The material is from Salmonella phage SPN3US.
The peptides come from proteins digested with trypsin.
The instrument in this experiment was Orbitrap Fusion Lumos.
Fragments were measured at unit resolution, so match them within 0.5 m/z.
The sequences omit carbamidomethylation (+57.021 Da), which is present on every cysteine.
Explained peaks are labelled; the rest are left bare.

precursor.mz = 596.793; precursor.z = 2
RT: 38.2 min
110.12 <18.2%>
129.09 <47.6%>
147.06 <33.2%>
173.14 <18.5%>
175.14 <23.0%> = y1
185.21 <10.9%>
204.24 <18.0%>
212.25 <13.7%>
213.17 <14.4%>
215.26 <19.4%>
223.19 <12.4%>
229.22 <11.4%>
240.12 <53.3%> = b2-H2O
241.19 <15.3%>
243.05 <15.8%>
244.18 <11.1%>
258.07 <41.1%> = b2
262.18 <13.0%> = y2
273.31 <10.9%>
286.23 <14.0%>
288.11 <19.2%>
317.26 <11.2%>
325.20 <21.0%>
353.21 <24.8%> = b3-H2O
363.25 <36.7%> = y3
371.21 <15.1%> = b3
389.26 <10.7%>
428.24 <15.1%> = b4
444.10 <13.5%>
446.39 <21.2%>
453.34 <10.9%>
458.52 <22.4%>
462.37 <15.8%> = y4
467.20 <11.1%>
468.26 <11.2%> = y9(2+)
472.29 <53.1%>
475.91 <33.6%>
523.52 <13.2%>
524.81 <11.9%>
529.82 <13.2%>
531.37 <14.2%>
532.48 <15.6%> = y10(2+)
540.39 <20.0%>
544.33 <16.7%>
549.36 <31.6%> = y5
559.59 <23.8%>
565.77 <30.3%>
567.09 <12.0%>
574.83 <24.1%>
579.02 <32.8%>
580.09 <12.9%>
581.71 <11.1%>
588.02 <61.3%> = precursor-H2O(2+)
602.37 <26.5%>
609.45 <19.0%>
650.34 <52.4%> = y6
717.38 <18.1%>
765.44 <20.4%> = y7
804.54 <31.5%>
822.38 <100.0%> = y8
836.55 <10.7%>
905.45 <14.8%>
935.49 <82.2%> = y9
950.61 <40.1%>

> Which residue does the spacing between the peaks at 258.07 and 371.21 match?
The residue mass of leucine or isoleucine (L/I) is 113.08, which matches the gap of 113.14.

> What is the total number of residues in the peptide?
Its length is 11 residues.

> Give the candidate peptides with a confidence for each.
#1 EQLGDTSVTSR | 99%

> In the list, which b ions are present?
b2, b3 and b4.

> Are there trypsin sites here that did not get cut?
It has none.